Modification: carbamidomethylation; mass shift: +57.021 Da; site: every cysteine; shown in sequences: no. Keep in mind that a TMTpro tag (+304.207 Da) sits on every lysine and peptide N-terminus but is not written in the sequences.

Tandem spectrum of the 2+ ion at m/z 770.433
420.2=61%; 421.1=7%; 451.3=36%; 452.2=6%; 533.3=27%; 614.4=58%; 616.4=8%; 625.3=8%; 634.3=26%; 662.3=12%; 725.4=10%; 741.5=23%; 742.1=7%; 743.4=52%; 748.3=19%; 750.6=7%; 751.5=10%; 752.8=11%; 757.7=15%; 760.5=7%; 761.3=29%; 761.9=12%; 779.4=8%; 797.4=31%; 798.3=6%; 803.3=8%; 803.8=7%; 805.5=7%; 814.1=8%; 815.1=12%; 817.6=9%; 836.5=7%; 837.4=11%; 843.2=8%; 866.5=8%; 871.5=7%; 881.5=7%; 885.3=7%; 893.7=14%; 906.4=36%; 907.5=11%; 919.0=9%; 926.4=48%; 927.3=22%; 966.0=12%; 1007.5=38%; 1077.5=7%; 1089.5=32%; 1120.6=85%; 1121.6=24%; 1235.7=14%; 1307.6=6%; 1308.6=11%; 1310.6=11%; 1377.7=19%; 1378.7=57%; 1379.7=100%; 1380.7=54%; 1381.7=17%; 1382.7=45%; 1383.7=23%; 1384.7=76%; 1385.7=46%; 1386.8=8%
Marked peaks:
451.3,y1
614.4,y2
743.4,y3
906.4,y4
1007.5,y5
1120.6,y6
420.2,b1
533.3,b2
634.3,b3
797.4,b4
926.4,b5
1089.5,b6
725.4,y3-H2O
616.4,b3-H2O
779.4,b4-H2O
761.3,precursor-H2O++
421.1,b1 isotope
452.2,y1 isotope
798.3,b4 isotope
907.5,y4 isotope
927.3,b5 isotope
1121.6,y6 isotope
Assignment: DITYEYK
Estimated probability: 99%
Mods: only the fixed ones | Calculated monoisotopic mass: 1538.8478 Da | Precursor neutral mass: 1538.851 Da | Order taken from the database: none

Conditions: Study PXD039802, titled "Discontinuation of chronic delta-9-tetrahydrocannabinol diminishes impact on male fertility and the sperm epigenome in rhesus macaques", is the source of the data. The sample comes from Macaca mulatta. Experimental condition: run type: fraction series; material: seminal fluid; mixed conditions: pre-THC, moderate THC, heavy THC and post-discontinuation samples plus pooled reference. Digestion protease: trypsin. Analysis was carried out on Orbitrap Fusion. Fragment m/z values are accurate only to about 0.5.